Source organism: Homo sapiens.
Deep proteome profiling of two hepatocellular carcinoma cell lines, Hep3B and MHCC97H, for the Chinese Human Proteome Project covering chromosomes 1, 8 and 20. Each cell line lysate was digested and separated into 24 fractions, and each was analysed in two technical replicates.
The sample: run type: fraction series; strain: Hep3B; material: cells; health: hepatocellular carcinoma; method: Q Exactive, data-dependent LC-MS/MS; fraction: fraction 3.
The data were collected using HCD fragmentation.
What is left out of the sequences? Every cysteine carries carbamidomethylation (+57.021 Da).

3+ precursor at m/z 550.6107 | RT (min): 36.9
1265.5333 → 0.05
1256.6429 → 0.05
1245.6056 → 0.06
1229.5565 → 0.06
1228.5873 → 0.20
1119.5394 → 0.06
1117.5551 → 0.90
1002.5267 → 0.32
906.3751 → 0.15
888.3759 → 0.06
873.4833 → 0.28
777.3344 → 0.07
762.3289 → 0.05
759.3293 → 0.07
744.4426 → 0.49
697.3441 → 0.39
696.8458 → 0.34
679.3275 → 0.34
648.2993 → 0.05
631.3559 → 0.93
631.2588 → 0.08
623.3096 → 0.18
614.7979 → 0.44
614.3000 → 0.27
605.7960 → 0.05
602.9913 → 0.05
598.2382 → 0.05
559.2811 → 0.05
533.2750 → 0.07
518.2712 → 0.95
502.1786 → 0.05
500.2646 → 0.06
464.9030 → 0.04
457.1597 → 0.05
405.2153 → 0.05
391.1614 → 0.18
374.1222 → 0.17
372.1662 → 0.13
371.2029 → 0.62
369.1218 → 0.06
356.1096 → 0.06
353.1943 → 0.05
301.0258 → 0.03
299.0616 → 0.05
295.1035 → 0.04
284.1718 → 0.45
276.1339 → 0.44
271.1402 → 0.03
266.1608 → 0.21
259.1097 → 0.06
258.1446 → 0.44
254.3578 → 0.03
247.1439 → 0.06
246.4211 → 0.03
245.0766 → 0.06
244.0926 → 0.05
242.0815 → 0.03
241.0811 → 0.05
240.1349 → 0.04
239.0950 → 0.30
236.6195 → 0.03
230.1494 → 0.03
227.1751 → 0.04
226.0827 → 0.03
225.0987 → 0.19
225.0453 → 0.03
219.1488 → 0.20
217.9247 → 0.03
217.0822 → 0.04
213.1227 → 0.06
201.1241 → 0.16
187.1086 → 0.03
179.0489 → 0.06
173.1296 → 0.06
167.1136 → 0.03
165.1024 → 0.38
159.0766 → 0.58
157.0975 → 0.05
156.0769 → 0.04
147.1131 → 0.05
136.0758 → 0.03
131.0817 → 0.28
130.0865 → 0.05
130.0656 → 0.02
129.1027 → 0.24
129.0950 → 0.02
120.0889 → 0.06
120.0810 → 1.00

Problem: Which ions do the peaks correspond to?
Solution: {"F immonium": 120.0810, "y1-H2O": 129.1027, "y1-NH3": 130.0865, "a2": 131.0817, "y1": 147.1131, "int(GV)": 157.0975, "b2": 159.0766, "int(DE-CO)": 217.0822, "int(VF-CO)": 219.1488, "int(SH)": 225.0987, "int(LL)": 227.1751, "a3": 230.1494, "b3-H2O": 240.1349, "int(QD)": 244.0926, "int(DE)": 245.0766, "int(VF)": 247.1439, "b3": 258.1446, "y2-H2O": 266.1608, "int(FQ)": 276.1339, "y2": 284.1718, "y3-H2O": 353.1943, "int(DEE-H2O)": 356.1096, "y3": 371.2029, "int(FSH)": 372.1662, "int(DEE)": 374.1222, "int(FQD)": 391.1614, "b4": 405.2153, "y4-H2O": 500.2646, "int(QDEE)": 502.1786, "y4": 518.2712, "b5": 533.2750, "y9++": 559.2811, "y10-H2O++": 614.3000, "y10-NH3++": 614.7979, "y10++": 623.3096, "y5": 631.3559, "b6": 648.2993, "y11++": 696.8458, "y11++ M+1": 697.3441, "y6": 744.4426, "b7-H2O": 759.3293, "b7": 777.3344, "y7": 873.4833, "b8-H2O": 888.3759, "b8": 906.3751, "y8": 1002.5267, "y9": 1117.5551, "y10-NH3": 1228.5873, "y10": 1245.6056}

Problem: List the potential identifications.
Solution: TGVFQDEELLFSHK
Assignment confidence: very strong, 99%
Alternative assignments: none found

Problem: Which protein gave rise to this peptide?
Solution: WASH complex subunit 2A (WASHC2A, Q641Q2), residues 837 to 850; the same sequence is also encoded elsewhere (other genes: 1).

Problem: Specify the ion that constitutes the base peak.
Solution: The peak at m/z 120.0810 is the ion F immonium, which here means the immonium ion of phenylalanine.

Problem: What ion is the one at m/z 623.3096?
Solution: Identity of m/z 623.3096: y10++ - the last 10 residues (QDEELLFSHK), charge 2+.

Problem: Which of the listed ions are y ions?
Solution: y1, y2, y3, y4, y5, y6, y7, y8, y9, y10 and y11.